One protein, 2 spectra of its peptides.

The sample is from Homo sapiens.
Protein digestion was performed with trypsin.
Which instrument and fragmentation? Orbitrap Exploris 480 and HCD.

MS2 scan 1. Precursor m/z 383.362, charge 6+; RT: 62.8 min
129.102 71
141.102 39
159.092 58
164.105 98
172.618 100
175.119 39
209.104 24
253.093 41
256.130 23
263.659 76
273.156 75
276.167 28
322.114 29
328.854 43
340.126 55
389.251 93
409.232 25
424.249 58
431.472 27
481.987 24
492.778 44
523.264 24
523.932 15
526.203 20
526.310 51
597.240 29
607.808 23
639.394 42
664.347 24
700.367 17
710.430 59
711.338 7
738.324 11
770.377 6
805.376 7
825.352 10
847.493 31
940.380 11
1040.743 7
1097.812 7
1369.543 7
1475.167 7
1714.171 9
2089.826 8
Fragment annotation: y3 = 389.251, y4(2+) = 263.659, b3 = 273.156, y6 = 710.430, y7(2+) = 424.249, W immonium = 159.092, internal SDH = 340.126, y4 = 526.310, y8(2+) = 492.778, y8(3+) = 328.854, y5 = 639.394, internal DH = 253.093, y1 = 175.119, y7 = 847.493, internal SDH-18 = 322.114, y2 = 276.167, y11(2+) = 664.347, internal HA = 209.104, b3-17 = 256.130, y10(2+) = 607.808, internal SDHW = 526.203, b7 = 711.338
Candidate: KSGVSDHWALDDHHALHLTR
Match probability: 99%
Competing matches: none close

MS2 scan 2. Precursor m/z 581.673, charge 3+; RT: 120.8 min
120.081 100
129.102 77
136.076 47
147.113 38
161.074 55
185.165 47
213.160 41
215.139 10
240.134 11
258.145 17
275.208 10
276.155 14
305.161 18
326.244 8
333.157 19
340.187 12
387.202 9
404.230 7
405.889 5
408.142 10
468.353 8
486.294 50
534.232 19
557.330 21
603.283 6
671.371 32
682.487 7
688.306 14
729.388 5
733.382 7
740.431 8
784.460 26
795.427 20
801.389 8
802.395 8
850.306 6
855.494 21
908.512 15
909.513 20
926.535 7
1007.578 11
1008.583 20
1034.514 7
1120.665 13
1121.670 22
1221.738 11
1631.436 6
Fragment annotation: F immonium = 120.081, y1-18 = 129.102, y4 = 486.294, a2 = 185.165, b2 = 213.160, y1 = 147.113, y6 = 671.371, y7 = 784.460, y5 = 557.330, y8 = 855.494, y9-17 = 909.513, y2-18 = 258.145, y2 = 276.155, internal PIE = 340.187, b3 = 326.244, y9 = 926.535
Candidate: LVLGLSFSAALNAPIEK
Match probability: 99%
Competing matches: none close

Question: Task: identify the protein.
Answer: Methylcrotonoyl-CoA carboxylase beta chain, mitochondrial (MCCC2, Q9HCC0).

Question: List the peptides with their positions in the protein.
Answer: KSGVSDHWALDDHHALHLTR (269-288), LVLGLSFSAALNAPIEK (539-555).

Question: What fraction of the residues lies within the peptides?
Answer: 37 of its 563 residues (7%).